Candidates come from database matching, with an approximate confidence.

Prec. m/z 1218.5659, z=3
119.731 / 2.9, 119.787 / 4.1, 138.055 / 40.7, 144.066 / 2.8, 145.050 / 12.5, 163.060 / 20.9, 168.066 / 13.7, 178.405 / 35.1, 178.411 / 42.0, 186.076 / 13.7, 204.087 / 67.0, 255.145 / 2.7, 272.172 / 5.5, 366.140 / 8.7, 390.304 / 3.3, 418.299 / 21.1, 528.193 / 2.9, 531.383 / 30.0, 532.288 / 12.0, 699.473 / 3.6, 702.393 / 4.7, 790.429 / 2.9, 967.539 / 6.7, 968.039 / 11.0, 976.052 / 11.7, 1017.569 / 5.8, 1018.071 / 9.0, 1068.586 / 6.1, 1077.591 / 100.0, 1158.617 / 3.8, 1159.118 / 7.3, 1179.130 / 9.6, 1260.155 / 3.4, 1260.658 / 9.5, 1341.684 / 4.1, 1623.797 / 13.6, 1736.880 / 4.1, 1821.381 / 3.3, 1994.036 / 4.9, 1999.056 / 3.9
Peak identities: 272.17 = y2 +PR, 532.29 = y4 +PY, 702.39 = y6 +GL, 418.30 = b1 +[TMTpro]-L, 531.38 = b2 +L, 699.47 = b4 +PA, 255.15 = y2-NH3, 390.30 = a1, 138.06 = oxonium HexNAc fragment, 144.07 = oxonium HexNAc fragment, 168.07 = oxonium HexNAc-2H2O, 186.08 = oxonium HexNAc-H2O, 204.09 = oxonium HexNAc, 366.14 = oxonium HexHexNAc, 528.19 = oxonium Hex2HexNAc, 976.05 = Y0(2+), 1077.59 = Y1(2+), 1179.13 = Y2(2+), 1260.16 = Y3(2+), 1260.66 = Y3(2+) 13C
First choice: [TMTpro]-LLPAFN[Glycan:HexNAc2Hex8]TTSGLPYPR - highly likely, 90%
PTMs: a TMTpro tag on the N-terminus and an N-glycan of composition HexNAc2Hex8 on N6 | Elemental formula: C149[13C]7H250N22[15N]2O74 | Explained intensity: 64% | Protein match: ER degradation-enhancing alpha-mannosidase-like protein 3 (EDEM3, Q9BZQ6) | Species: Homo sapiens | Residues whose order the peaks leave open: P3-A4, F5-S9, G10-L11, P12-Y13, P14-R15

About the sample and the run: Species sampled: Homo sapiens. The sample: strain: HCT116; material: cell lysate; extract: soluble fraction after 48-58 °C heat gradient; multiplexed treatments: water control, O-acetyl-ADP-ribose, ADP-ribose, nicotinamide, NAD, AMP (1 mM each). Digestion enzyme: trypsin. Spectra were recorded on Orbitrap Fusion Lumos using HCD fragmentation.